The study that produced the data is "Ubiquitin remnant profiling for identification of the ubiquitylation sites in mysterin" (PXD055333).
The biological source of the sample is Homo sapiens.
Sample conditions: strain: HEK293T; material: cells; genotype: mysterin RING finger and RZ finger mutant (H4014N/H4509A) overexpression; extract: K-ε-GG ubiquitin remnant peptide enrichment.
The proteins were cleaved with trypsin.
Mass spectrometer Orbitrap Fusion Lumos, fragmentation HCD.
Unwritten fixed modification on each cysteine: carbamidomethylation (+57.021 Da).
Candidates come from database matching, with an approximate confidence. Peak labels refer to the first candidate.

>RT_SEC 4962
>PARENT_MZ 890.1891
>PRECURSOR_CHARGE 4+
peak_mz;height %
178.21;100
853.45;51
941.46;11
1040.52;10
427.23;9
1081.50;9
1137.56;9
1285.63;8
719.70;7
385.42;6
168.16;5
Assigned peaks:
m/z 427.23: y8++
m/z 853.45: y8+
m/z 941.46: b10+
m/z 1137.56: b12+
Assignment: SSPHASLGGFPVEK[+114.0429]YMDVSGLASSSVPANEVPAR
Confidence in the match: tentative, 60%
Neutral mass: 3556.727 Da